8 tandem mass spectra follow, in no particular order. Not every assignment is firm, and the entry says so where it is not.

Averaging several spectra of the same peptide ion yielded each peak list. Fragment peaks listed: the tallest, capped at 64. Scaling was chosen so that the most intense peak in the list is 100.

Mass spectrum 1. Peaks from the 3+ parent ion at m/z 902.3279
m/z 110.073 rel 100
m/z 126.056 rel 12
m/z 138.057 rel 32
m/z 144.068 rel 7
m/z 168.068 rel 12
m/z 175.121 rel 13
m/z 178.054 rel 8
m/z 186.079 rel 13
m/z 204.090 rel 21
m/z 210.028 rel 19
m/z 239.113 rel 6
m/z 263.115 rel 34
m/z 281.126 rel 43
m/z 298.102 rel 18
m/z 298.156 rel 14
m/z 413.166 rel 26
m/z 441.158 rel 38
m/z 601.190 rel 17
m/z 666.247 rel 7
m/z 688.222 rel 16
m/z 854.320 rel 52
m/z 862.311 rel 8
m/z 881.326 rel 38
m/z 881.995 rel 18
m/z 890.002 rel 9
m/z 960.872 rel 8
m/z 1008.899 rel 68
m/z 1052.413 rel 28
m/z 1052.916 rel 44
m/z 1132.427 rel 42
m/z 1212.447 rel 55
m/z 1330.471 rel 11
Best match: (+42.01)-THC(+57.02)C(+57.02)SPC(+57.02)C(+57.02)QPTC(+57.02)C(+57.02)RTTC(+57.02)C(+57.02)RT - 0.90
Calculated monoisotopic mass: 2703.9620 Da
Intensity explained: 43%
Marked peaks:
m/z 110.073 rel 100 ion imm(H)
m/z 126.056 rel 12 ion n/a
m/z 138.057 rel 32 ion n/a
m/z 144.068 rel 7 ion b1
m/z 168.068 rel 12 ion n/a
m/z 175.121 rel 13 ion n/a
m/z 178.054 rel 8 ion n/a
m/z 186.079 rel 13 ion n/a
m/z 204.090 rel 21 ion n/a
m/z 210.028 rel 19 ion n/a
m/z 239.113 rel 6 ion n/a
m/z 263.115 rel 34 ion b2-H2O
m/z 281.126 rel 43 ion b2
m/z 298.102 rel 18 ion internal-HC(+57.02)
m/z 298.156 rel 14 ion n/a
m/z 413.166 rel 26 ion a3
m/z 441.158 rel 38 ion b3
m/z 601.190 rel 17 ion b4
m/z 666.247 rel 7 ion n/a
m/z 688.222 rel 16 ion b5
m/z 854.320 rel 52 ion n/a
m/z 862.311 rel 8 ion n/a
m/z 881.326 rel 38 ion n/a
m/z 881.995 rel 18 ion n/a
m/z 890.002 rel 9 ion n/a
m/z 960.872 rel 8 ion y14 2+
m/z 1008.899 rel 68 ion n/a
m/z 1052.413 rel 28 ion n/a
m/z 1052.916 rel 44 ion y16 2+
m/z 1132.427 rel 42 ion n/a
m/z 1212.447 rel 55 ion n/a
m/z 1330.471 rel 11 ion b10

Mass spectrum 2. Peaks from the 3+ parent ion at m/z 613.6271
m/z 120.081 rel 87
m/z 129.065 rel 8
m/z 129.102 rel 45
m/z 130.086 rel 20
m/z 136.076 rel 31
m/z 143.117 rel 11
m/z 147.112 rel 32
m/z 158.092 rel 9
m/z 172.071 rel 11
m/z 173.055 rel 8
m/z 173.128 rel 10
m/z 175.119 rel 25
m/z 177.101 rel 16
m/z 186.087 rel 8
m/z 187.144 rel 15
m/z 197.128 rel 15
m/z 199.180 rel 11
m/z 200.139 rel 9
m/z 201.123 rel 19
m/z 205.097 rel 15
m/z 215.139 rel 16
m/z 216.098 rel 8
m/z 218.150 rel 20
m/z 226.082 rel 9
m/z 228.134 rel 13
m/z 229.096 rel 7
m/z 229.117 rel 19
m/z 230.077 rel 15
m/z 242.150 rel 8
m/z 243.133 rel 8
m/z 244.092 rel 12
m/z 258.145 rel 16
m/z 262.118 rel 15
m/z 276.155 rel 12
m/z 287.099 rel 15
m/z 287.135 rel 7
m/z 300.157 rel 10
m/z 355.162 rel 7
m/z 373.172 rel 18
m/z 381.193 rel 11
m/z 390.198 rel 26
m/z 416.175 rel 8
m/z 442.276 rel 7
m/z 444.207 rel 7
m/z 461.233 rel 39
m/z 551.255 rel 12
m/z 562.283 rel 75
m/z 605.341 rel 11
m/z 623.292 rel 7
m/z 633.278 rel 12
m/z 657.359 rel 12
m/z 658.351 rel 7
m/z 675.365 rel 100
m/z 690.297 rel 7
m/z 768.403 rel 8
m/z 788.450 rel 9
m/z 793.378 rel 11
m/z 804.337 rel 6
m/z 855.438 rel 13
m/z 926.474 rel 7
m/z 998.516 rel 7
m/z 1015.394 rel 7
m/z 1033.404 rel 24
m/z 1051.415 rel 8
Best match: FGGFGGGAGGGDGGILTANEK - 0.90
Calculated monoisotopic mass: 1837.8595 Da
Intensity explained: 73%
Protein match: Keratin, type I cytoskeletal 9 (KRT9, P35527)
Marked peaks:
m/z 120.081 rel 87 ion imm(F)
m/z 129.065 rel 8 ion internal-GA
m/z 129.102 rel 45 ion y1-H2O
m/z 130.086 rel 20 ion y1-NH3
m/z 136.076 rel 31 ion n/a
m/z 143.117 rel 11 ion n/a
m/z 147.112 rel 32 ion y1
m/z 158.092 rel 9 ion internal-AN-CO
m/z 172.071 rel 11 ion internal-GGG
m/z 173.055 rel 8 ion internal-GD
m/z 173.128 rel 10 ion n/a
m/z 175.119 rel 25 ion n/a
m/z 177.101 rel 16 ion a2
m/z 186.087 rel 8 ion internal-AN
m/z 187.144 rel 15 ion internal-LT-CO
m/z 197.128 rel 15 ion internal-LT-H2O
m/z 199.180 rel 11 ion n/a
m/z 200.139 rel 9 ion n/a
m/z 201.123 rel 19 ion n/a
m/z 205.097 rel 15 ion b2
m/z 215.139 rel 16 ion internal-LT
m/z 216.098 rel 8 ion internal-NE-CO
m/z 218.150 rel 20 ion n/a
m/z 226.082 rel 9 ion internal-NE-H2O
m/z 228.134 rel 13 ion internal-GGI
m/z 229.096 rel 7 ion n/a
m/z 229.117 rel 19 ion n/a
m/z 230.077 rel 15 ion internal-GGD
m/z 242.150 rel 8 ion n/a
m/z 243.133 rel 8 ion n/a
m/z 244.092 rel 12 ion internal-NE
m/z 258.145 rel 16 ion y2-H2O
m/z 262.118 rel 15 ion b3
m/z 276.155 rel 12 ion y2
m/z 287.099 rel 15 ion internal-GGGD
m/z 287.135 rel 7 ion internal-TAN
m/z 300.157 rel 10 ion n/a
m/z 355.162 rel 7 ion n/a
m/z 373.172 rel 18 ion y3-NH3
m/z 381.193 rel 11 ion n/a
m/z 390.198 rel 26 ion y3
m/z 416.175 rel 8 ion internal-TANE
m/z 442.276 rel 7 ion n/a
m/z 444.207 rel 7 ion y4-NH3
m/z 461.233 rel 39 ion y4
m/z 551.255 rel 12 ion n/a
m/z 562.283 rel 75 ion y5
m/z 605.341 rel 11 ion n/a
m/z 623.292 rel 7 ion n/a
m/z 633.278 rel 12 ion b8-H2O
m/z 657.359 rel 12 ion y6-H2O
m/z 658.351 rel 7 ion y6-H2O 13C
m/z 675.365 rel 100 ion y6
m/z 690.297 rel 7 ion b9-H2O
m/z 768.403 rel 8 ion n/a
m/z 788.450 rel 9 ion y7
m/z 793.378 rel 11 ion n/a
m/z 804.337 rel 6 ion b11-H2O
m/z 855.438 rel 13 ion n/a
m/z 926.474 rel 7 ion n/a
m/z 998.516 rel 7 ion n/a
m/z 1015.394 rel 7 ion n/a
m/z 1033.404 rel 24 ion b14-H2O
m/z 1051.415 rel 8 ion b14

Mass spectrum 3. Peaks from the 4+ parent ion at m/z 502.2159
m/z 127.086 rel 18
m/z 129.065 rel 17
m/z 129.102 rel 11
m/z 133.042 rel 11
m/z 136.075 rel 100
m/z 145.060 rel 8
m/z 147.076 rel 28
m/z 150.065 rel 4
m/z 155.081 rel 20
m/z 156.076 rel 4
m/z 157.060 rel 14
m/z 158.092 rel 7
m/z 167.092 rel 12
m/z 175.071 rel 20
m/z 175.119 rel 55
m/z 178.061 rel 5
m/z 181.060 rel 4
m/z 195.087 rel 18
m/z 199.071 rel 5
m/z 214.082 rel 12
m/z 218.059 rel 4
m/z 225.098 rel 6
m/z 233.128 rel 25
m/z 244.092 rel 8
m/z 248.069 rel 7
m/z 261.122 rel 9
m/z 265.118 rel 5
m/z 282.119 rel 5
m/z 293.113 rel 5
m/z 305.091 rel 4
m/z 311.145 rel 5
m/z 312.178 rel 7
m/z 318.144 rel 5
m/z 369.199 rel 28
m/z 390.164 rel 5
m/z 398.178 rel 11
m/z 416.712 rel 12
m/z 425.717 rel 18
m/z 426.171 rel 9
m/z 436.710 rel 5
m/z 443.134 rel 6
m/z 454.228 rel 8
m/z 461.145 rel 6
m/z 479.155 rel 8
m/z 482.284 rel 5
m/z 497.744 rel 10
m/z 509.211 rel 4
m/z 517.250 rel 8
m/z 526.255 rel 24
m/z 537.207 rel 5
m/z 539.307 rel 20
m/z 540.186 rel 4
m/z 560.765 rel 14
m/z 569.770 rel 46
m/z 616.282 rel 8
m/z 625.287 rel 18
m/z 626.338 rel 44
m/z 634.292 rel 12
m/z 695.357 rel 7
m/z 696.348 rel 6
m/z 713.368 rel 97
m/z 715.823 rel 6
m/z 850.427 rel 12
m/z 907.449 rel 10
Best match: SSSC(+57.02)GPYESGSGHSSGLGHR - 0.99
Calculated monoisotopic mass: 2004.8344 Da
Intensity explained: 87%
Marked peaks:
m/z 127.086 rel 18 ion internal-GP-CO
m/z 129.065 rel 17 ion n/a
m/z 129.102 rel 11 ion n/a
m/z 133.042 rel 11 ion imm(C(cam))
m/z 136.075 rel 100 ion imm(Y)
m/z 145.060 rel 8 ion internal-SG
m/z 147.076 rel 28 ion a2
m/z 150.065 rel 4 ion n/a
m/z 155.081 rel 20 ion internal-GP
m/z 156.076 rel 4 ion n/a
m/z 157.060 rel 14 ion b2-H2O
m/z 158.092 rel 7 ion y1-NH3
m/z 167.092 rel 12 ion internal-GH-CO
m/z 175.071 rel 20 ion b2
m/z 175.119 rel 55 ion y1
m/z 178.061 rel 5 ion n/a
m/z 181.060 rel 4 ion n/a
m/z 195.087 rel 18 ion internal-GH
m/z 199.071 rel 5 ion n/a
m/z 214.082 rel 12 ion n/a
m/z 218.059 rel 4 ion internal-C(+57.02)G
m/z 225.098 rel 6 ion internal-HS
m/z 233.128 rel 25 ion internal-PY-CO
m/z 244.092 rel 8 ion b3-H2O
m/z 248.069 rel 7 ion internal-SC(+57.02)
m/z 261.122 rel 9 ion internal-PY
m/z 265.118 rel 5 ion internal-YE-CO
m/z 282.119 rel 5 ion internal-SGH
m/z 293.113 rel 5 ion internal-YE
m/z 305.091 rel 4 ion internal-SC(+57.02)G
m/z 311.145 rel 5 ion n/a
m/z 312.178 rel 7 ion y2
m/z 318.144 rel 5 ion internal-GPY
m/z 369.199 rel 28 ion y3
m/z 390.164 rel 5 ion internal-PYE
m/z 398.178 rel 11 ion n/a
m/z 416.712 rel 12 ion y8-H2O 2+
m/z 425.717 rel 18 ion y8 2+
m/z 426.171 rel 9 ion n/a
m/z 436.710 rel 5 ion n/a
m/z 443.134 rel 6 ion n/a
m/z 454.228 rel 8 ion y9 2+
m/z 461.145 rel 6 ion b5-H2O
m/z 479.155 rel 8 ion b5
m/z 482.284 rel 5 ion y4
m/z 497.744 rel 10 ion y10 2+
m/z 509.211 rel 4 ion n/a
m/z 517.250 rel 8 ion y11-H2O 2+
m/z 526.255 rel 24 ion y11 2+
m/z 537.207 rel 5 ion n/a
m/z 539.307 rel 20 ion y5
m/z 540.186 rel 4 ion n/a
m/z 560.765 rel 14 ion y12-H2O 2+
m/z 569.770 rel 46 ion y12 2+
m/z 616.282 rel 8 ion n/a
m/z 625.287 rel 18 ion y13-H2O 2+
m/z 626.338 rel 44 ion y6
m/z 634.292 rel 12 ion y13 2+
m/z 695.357 rel 7 ion y7-H2O
m/z 696.348 rel 6 ion y7-NH3
m/z 713.368 rel 97 ion y7
m/z 715.823 rel 6 ion y14 2+
m/z 850.427 rel 12 ion y8
m/z 907.449 rel 10 ion y9

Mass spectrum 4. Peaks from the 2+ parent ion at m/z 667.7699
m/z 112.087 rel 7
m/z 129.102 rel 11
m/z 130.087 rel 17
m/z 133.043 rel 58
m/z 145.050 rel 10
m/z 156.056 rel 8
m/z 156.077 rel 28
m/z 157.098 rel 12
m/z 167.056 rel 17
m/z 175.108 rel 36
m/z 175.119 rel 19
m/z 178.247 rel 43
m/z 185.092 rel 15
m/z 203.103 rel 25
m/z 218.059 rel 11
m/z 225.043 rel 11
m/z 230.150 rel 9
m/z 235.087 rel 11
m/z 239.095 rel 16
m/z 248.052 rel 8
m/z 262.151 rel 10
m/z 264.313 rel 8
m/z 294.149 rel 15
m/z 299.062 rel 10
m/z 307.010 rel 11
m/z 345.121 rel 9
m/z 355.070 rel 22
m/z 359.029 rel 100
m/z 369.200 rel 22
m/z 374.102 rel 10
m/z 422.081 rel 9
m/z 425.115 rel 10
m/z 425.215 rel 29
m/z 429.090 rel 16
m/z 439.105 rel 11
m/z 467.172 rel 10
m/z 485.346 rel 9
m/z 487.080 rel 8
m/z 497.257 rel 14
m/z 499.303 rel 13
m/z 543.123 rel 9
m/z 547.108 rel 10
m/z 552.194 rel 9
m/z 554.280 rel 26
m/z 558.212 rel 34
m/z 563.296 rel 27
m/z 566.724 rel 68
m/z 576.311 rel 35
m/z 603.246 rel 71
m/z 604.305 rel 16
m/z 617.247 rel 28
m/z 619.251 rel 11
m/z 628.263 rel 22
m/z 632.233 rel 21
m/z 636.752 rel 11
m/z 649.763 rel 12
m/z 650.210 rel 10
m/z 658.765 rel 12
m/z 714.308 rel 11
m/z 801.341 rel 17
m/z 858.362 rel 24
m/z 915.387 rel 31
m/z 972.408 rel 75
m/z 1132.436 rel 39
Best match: TTC(+57.02)GGGSC(+57.02)GQGRH - 0.99
Calculated monoisotopic mass: 1333.5252 Da
Intensity explained: 43%
Protein match: Keratin, type II cuticular Hb3 (KRT83, P78385)
Marked peaks:
m/z 112.087 rel 7 ion imm(R-NH3)
m/z 129.102 rel 11 ion n/a
m/z 130.087 rel 17 ion n/a
m/z 133.043 rel 58 ion imm(C(cam))
m/z 145.050 rel 10 ion n/a
m/z 156.056 rel 8 ion n/a
m/z 156.077 rel 28 ion y1
m/z 157.098 rel 12 ion n/a
m/z 167.056 rel 17 ion n/a
m/z 175.108 rel 36 ion a2
m/z 175.119 rel 19 ion n/a
m/z 178.247 rel 43 ion n/a
m/z 185.092 rel 15 ion b2-H2O
m/z 203.103 rel 25 ion b2
m/z 218.059 rel 11 ion n/a
m/z 225.043 rel 11 ion n/a
m/z 230.150 rel 9 ion n/a
m/z 235.087 rel 11 ion n/a
m/z 239.095 rel 16 ion n/a
m/z 248.052 rel 8 ion n/a
m/z 262.151 rel 10 ion n/a
m/z 264.313 rel 8 ion n/a
m/z 294.149 rel 15 ion n/a
m/z 299.062 rel 10 ion n/a
m/z 307.010 rel 11 ion n/a
m/z 345.121 rel 9 ion b3-H2O
m/z 355.070 rel 22 ion n/a
m/z 359.029 rel 100 ion n/a
m/z 369.200 rel 22 ion y3
m/z 374.102 rel 10 ion n/a
m/z 422.081 rel 9 ion n/a
m/z 425.115 rel 10 ion n/a
m/z 425.215 rel 29 ion n/a
m/z 429.090 rel 16 ion n/a
m/z 439.105 rel 11 ion n/a
m/z 467.172 rel 10 ion n/a
m/z 485.346 rel 9 ion n/a
m/z 487.080 rel 8 ion n/a
m/z 497.257 rel 14 ion y4
m/z 499.303 rel 13 ion n/a
m/z 543.123 rel 9 ion n/a
m/z 547.108 rel 10 ion n/a
m/z 552.194 rel 9 ion n/a
m/z 554.280 rel 26 ion y5
m/z 558.212 rel 34 ion y11-NH3 2+
m/z 563.296 rel 27 ion n/a
m/z 566.724 rel 68 ion y11 2+
m/z 576.311 rel 35 ion n/a
m/z 603.246 rel 71 ion n/a
m/z 604.305 rel 16 ion n/a
m/z 617.247 rel 28 ion y12 2+
m/z 619.251 rel 11 ion n/a
m/z 628.263 rel 22 ion n/a
m/z 632.233 rel 21 ion n/a
m/z 636.752 rel 11 ion n/a
m/z 649.763 rel 12 ion n/a
m/z 650.210 rel 10 ion n/a
m/z 658.765 rel 12 ion p-H2O 2+
m/z 714.308 rel 11 ion y6
m/z 801.341 rel 17 ion y7
m/z 858.362 rel 24 ion y8
m/z 915.387 rel 31 ion y9
m/z 972.408 rel 75 ion y10
m/z 1132.436 rel 39 ion y11

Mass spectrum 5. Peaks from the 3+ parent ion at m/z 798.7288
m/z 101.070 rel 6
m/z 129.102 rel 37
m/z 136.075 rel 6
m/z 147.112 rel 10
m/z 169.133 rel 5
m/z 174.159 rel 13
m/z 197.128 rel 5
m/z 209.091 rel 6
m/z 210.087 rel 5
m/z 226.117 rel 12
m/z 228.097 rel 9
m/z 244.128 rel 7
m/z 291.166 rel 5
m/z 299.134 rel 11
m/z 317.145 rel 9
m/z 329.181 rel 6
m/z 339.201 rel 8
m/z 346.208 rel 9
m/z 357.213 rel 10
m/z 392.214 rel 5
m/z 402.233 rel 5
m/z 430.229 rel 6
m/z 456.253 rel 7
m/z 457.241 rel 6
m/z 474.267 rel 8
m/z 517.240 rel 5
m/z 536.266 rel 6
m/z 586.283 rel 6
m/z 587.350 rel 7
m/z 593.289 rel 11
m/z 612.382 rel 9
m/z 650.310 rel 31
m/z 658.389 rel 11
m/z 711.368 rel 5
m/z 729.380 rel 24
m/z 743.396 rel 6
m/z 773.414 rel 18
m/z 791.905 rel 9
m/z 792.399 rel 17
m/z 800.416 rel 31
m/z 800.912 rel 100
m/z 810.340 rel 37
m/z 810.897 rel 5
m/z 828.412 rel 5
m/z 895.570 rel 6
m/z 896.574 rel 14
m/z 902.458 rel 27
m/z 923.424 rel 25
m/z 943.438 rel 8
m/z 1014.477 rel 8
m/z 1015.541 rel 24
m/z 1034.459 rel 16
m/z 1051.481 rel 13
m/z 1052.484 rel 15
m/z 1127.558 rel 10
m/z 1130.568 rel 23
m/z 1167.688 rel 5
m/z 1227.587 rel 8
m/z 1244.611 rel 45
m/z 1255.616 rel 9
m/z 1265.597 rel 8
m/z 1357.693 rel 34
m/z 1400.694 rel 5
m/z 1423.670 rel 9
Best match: ASSAIAFQPVGTGGVQLC(+57.02)GGGSTGSK - 0.99
Calculated monoisotopic mass: 2393.1645 Da
Intensity explained: 32%
Protein match: Corneodesmosin (CDSN, Q15517)
Marked peaks:
m/z 101.070 rel 6 ion imm(Q)
m/z 129.102 rel 37 ion y1-H2O
m/z 136.075 rel 6 ion n/a
m/z 147.112 rel 10 ion y1
m/z 169.133 rel 5 ion internal-PV-CO
m/z 174.159 rel 13 ion n/a
m/z 197.128 rel 5 ion internal-PV
m/z 209.091 rel 6 ion n/a
m/z 210.087 rel 5 ion n/a
m/z 226.117 rel 12 ion internal-QP
m/z 228.097 rel 9 ion b3-H2O
m/z 244.128 rel 7 ion n/a
m/z 291.166 rel 5 ion y3
m/z 299.134 rel 11 ion b4-H2O
m/z 317.145 rel 9 ion b4
m/z 329.181 rel 6 ion n/a
m/z 339.201 rel 8 ion n/a
m/z 346.208 rel 9 ion n/a
m/z 357.213 rel 10 ion n/a
m/z 392.214 rel 5 ion y4
m/z 402.233 rel 5 ion a5
m/z 430.229 rel 6 ion b5
m/z 456.253 rel 7 ion n/a
m/z 457.241 rel 6 ion n/a
m/z 474.267 rel 8 ion n/a
m/z 517.240 rel 5 ion y11-H2O 2+
m/z 536.266 rel 6 ion y6
m/z 586.283 rel 6 ion n/a
m/z 587.350 rel 7 ion n/a
m/z 593.289 rel 11 ion y7
m/z 612.382 rel 9 ion n/a
m/z 650.310 rel 31 ion y8
m/z 658.389 rel 11 ion n/a
m/z 711.368 rel 5 ion n/a
m/z 729.380 rel 24 ion n/a
m/z 743.396 rel 6 ion n/a
m/z 773.414 rel 18 ion n/a
m/z 791.905 rel 9 ion n/a
m/z 792.399 rel 17 ion n/a
m/z 800.416 rel 31 ion n/a
m/z 800.912 rel 100 ion n/a
m/z 810.340 rel 37 ion y9
m/z 810.897 rel 5 ion n/a
m/z 828.412 rel 5 ion n/a
m/z 895.570 rel 6 ion n/a
m/z 896.574 rel 14 ion n/a
m/z 902.458 rel 27 ion n/a
m/z 923.424 rel 25 ion y10
m/z 943.438 rel 8 ion n/a
m/z 1014.477 rel 8 ion n/a
m/z 1015.541 rel 24 ion n/a
m/z 1034.459 rel 16 ion y11-NH3
m/z 1051.481 rel 13 ion y11
m/z 1052.484 rel 15 ion y11 13C
m/z 1127.558 rel 10 ion n/a
m/z 1130.568 rel 23 ion n/a
m/z 1167.688 rel 5 ion n/a
m/z 1227.587 rel 8 ion n/a
m/z 1244.611 rel 45 ion n/a
m/z 1255.616 rel 9 ion n/a
m/z 1265.597 rel 8 ion n/a
m/z 1357.693 rel 34 ion n/a
m/z 1400.694 rel 5 ion n/a
m/z 1423.670 rel 9 ion n/a

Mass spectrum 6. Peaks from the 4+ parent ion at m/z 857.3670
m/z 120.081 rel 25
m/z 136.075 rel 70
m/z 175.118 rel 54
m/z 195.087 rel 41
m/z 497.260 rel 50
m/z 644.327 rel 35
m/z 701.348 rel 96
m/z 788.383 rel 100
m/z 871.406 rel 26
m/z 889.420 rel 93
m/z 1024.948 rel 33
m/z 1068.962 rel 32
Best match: QSSYGQHGSGSSQSSGYGQHGSNSGQTSGFGQHR - 0.60
Marked peaks:
m/z 120.081 rel 25 ion imm(F)
m/z 136.075 rel 70 ion imm(Y)
m/z 175.118 rel 54 ion y1
m/z 195.087 rel 41 ion internal-HG
m/z 497.260 rel 50 ion y4
m/z 644.327 rel 35 ion y5
m/z 701.348 rel 96 ion y6
m/z 788.383 rel 100 ion y7
m/z 871.406 rel 26 ion y17 2+
m/z 889.420 rel 93 ion y8
m/z 1024.948 rel 33 ion y20 2+
m/z 1068.962 rel 32 ion n/a

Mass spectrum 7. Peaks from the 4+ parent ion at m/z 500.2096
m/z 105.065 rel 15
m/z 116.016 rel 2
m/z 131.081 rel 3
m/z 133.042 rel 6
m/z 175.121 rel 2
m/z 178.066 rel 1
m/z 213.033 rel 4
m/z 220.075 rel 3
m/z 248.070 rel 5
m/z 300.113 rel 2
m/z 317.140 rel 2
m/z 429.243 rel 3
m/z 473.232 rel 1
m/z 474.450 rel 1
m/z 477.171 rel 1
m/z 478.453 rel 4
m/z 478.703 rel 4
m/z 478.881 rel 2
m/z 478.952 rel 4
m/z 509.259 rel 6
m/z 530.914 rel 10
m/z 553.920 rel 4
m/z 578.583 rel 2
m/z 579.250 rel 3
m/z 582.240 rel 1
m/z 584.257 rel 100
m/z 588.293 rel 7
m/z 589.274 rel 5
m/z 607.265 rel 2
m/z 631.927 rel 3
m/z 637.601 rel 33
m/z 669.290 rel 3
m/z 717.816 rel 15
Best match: SC(+57.02)C(+57.02)RPC(+57.02)C(+57.02)C(+57.02)LRPVC(+57.02)GR - 0.99
Calculated monoisotopic mass: 1996.8093 Da
Intensity explained: 83%
Marked peaks:
m/z 105.065 rel 15 ion n/a
m/z 116.016 rel 2 ion n/a
m/z 131.081 rel 3 ion n/a
m/z 133.042 rel 6 ion imm(C(cam))
m/z 175.121 rel 2 ion y1
m/z 178.066 rel 1 ion n/a
m/z 213.033 rel 4 ion n/a
m/z 220.075 rel 3 ion a2
m/z 248.070 rel 5 ion b2
m/z 300.113 rel 2 ion n/a
m/z 317.140 rel 2 ion internal-C(+57.02)R
m/z 429.243 rel 3 ion y7 2+
m/z 473.232 rel 1 ion y4-H2O
m/z 474.450 rel 1 ion n/a
m/z 477.171 rel 1 ion internal-C(+57.02)C(+57.02)R
m/z 478.453 rel 4 ion y14 4+
m/z 478.703 rel 4 ion y14 4+ 13C
m/z 478.881 rel 2 ion y11 3+
m/z 478.952 rel 4 ion y14 4+ 13C2
m/z 509.259 rel 6 ion y8 2+
m/z 530.914 rel 10 ion y12 3+
m/z 553.920 rel 4 ion n/a
m/z 578.583 rel 2 ion n/a
m/z 579.250 rel 3 ion n/a
m/z 582.240 rel 1 ion n/a
m/z 584.257 rel 100 ion y13 3+
m/z 588.293 rel 7 ion y5
m/z 589.274 rel 5 ion y9 2+
m/z 607.265 rel 2 ion n/a
m/z 631.927 rel 3 ion n/a
m/z 637.601 rel 33 ion y14 3+
m/z 669.290 rel 3 ion y10 2+
m/z 717.816 rel 15 ion y11 2+

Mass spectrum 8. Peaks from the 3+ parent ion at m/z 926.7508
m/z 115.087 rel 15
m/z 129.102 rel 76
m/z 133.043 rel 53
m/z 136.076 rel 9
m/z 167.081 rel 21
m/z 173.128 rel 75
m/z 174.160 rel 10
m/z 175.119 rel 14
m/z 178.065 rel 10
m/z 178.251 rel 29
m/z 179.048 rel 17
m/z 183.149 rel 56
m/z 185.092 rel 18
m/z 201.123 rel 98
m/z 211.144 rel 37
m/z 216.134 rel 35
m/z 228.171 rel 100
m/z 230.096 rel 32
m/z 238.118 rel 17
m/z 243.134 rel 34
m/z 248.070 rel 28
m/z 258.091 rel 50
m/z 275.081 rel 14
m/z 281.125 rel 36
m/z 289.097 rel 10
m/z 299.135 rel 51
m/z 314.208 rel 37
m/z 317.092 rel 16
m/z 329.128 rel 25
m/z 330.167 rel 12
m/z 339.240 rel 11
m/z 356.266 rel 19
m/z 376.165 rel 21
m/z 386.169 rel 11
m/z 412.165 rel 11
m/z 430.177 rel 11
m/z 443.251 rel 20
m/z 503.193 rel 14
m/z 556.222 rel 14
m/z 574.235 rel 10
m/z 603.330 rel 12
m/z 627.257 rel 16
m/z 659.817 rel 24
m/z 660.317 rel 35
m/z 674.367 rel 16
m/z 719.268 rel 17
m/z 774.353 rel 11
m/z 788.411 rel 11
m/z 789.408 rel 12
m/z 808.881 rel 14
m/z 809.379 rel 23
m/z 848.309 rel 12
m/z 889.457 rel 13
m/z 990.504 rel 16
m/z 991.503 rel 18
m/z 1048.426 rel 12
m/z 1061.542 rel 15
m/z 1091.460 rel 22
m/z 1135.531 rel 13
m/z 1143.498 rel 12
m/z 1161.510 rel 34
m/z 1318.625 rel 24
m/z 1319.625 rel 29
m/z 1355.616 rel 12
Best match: SLLESEDC(+57.02)NLPSNPC(+57.02)ATTNAC(+57.02)SKPI - 0.90
Calculated monoisotopic mass: 2777.2306 Da
Intensity explained: 39%
Protein match: Keratin, type I cuticular Ha1 (KRT31, Q15323)
Marked peaks:
m/z 115.087 rel 15 ion n/a
m/z 129.102 rel 76 ion n/a
m/z 133.043 rel 53 ion imm(C(cam))
m/z 136.076 rel 9 ion n/a
m/z 167.081 rel 21 ion n/a
m/z 173.128 rel 75 ion a2
m/z 174.160 rel 10 ion n/a
m/z 175.119 rel 14 ion n/a
m/z 178.065 rel 10 ion n/a
m/z 178.251 rel 29 ion n/a
m/z 179.048 rel 17 ion n/a
m/z 183.149 rel 56 ion n/a
m/z 185.092 rel 18 ion n/a
m/z 201.123 rel 98 ion b2
m/z 211.144 rel 37 ion y2-H2O
m/z 216.134 rel 35 ion n/a
m/z 228.171 rel 100 ion n/a
m/z 230.096 rel 32 ion n/a
m/z 238.118 rel 17 ion n/a
m/z 243.134 rel 34 ion n/a
m/z 248.070 rel 28 ion n/a
m/z 258.091 rel 50 ion n/a
m/z 275.081 rel 14 ion n/a
m/z 281.125 rel 36 ion internal-PSN-H2O
m/z 289.097 rel 10 ion n/a
m/z 299.135 rel 51 ion internal-PSN
m/z 314.208 rel 37 ion b3
m/z 317.092 rel 16 ion n/a
m/z 329.128 rel 25 ion internal-PC(+57.02)A
m/z 330.167 rel 12 ion internal-LES
m/z 339.240 rel 11 ion y3-H2O
m/z 356.266 rel 19 ion n/a
m/z 376.165 rel 21 ion internal-C(+57.02)SK
m/z 386.169 rel 11 ion n/a
m/z 412.165 rel 11 ion n/a
m/z 430.177 rel 11 ion internal-PC(+57.02)AT
m/z 443.251 rel 20 ion b4
m/z 503.193 rel 14 ion internal-DC(+57.02)NL
m/z 556.222 rel 14 ion internal-PSNPC(+57.02)
m/z 574.235 rel 10 ion n/a
m/z 603.330 rel 12 ion n/a
m/z 627.257 rel 16 ion internal-PSNPC(+57.02)A
m/z 659.817 rel 24 ion n/a
m/z 660.317 rel 35 ion n/a
m/z 674.367 rel 16 ion n/a
m/z 719.268 rel 17 ion n/a
m/z 774.353 rel 11 ion b7
m/z 788.411 rel 11 ion n/a
m/z 789.408 rel 12 ion n/a
m/z 808.881 rel 14 ion n/a
m/z 809.379 rel 23 ion y15 2+
m/z 848.309 rel 12 ion n/a
m/z 889.457 rel 13 ion n/a
m/z 990.504 rel 16 ion n/a
m/z 991.503 rel 18 ion n/a
m/z 1048.426 rel 12 ion b9
m/z 1061.542 rel 15 ion n/a
m/z 1091.460 rel 22 ion n/a
m/z 1135.531 rel 13 ion n/a
m/z 1143.498 rel 12 ion b10-H2O
m/z 1161.510 rel 34 ion b10
m/z 1318.625 rel 24 ion n/a
m/z 1319.625 rel 29 ion n/a
m/z 1355.616 rel 12 ion n/a

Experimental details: Taxonomy: Homo sapiens. Fragmentation used: HCD.